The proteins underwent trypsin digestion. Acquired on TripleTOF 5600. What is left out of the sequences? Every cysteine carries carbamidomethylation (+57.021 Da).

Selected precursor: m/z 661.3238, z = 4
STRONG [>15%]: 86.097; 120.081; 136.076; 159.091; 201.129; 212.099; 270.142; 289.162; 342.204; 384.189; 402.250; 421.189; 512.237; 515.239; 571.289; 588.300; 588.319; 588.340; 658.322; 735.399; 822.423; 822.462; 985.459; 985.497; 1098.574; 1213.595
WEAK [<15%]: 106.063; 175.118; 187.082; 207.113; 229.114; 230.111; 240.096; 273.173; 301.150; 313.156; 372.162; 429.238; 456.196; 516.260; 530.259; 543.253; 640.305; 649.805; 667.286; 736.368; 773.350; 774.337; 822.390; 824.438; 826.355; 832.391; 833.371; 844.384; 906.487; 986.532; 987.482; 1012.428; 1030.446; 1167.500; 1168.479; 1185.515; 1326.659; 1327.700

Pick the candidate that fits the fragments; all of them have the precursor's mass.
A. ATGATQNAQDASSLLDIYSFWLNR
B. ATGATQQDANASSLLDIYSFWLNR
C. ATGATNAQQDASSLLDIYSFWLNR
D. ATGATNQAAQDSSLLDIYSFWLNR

ATGATQQDANASSLLDIYSFWLNR, option B. b and y ions matched in the spectrum: 13 for A, 16 for B, 12 for C and 12 for D.

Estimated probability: 0.99
Identified fragments: 86.097: imm L/I, 120.081: imm F, 136.076: imm Y, 159.091: imm W, 175.118: y1, 212.099: b3-18, 230.111: b3, 289.162: y2, 301.150: b4, 342.204: internal-LLD, 384.189: b5-18, 402.250: y3, 421.189: internal-SFW, 429.238: internal-SLLD, 512.237: b6-18, 530.259: b6, 571.289: y4-17, 588.319: y4, 640.305: b7-18, 658.322: b7, 735.399: y5, 773.350: b8, 822.423: y6, 826.355: b9-18, 844.384: b9, 985.497: y7, 1012.428: b11-17, 1098.574: y8, 1185.515: b13-18, 1213.595: y9, 1326.659: y10